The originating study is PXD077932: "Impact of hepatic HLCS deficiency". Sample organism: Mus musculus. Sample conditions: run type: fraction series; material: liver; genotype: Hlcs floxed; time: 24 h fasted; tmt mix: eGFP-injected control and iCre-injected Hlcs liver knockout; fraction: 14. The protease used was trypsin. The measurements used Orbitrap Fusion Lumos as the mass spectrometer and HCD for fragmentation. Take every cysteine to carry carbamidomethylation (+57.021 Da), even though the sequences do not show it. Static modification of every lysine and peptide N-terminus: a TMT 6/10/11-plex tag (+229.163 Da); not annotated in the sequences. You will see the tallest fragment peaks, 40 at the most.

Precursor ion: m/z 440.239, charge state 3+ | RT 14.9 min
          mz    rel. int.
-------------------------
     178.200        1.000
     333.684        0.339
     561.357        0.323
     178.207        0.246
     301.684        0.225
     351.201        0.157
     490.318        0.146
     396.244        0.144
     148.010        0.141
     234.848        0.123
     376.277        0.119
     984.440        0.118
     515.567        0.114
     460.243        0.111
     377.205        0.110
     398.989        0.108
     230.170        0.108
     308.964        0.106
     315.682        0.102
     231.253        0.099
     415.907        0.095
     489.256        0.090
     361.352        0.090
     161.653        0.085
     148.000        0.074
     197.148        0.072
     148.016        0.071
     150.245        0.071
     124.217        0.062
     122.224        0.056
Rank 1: M[+15.9949]M[+15.9949]PHANK [very likely, 90%]
Modifications: oxidation on M1 and oxidation on M2 | Elemental formula: C50[13C]8H97N13[15N]2O15S2 | Theoretical neutral mass: 1317.6939 Da | Bond coverage: 4 of 6 | Protein: Apolipoprotein A-IV (Apoa4, P06728) | Position in protein: 113-119 | Taxon: Mus musculus | Measured neutral mass: 1317.695 Da | Residues whose order the peaks leave open: M2-H4
Ion assignments: 230.170 tag ion; 376.277 y(1); 377.205 b(1); 460.243 b(2)-CH4SO; 490.318 y(2); 561.357 y(3)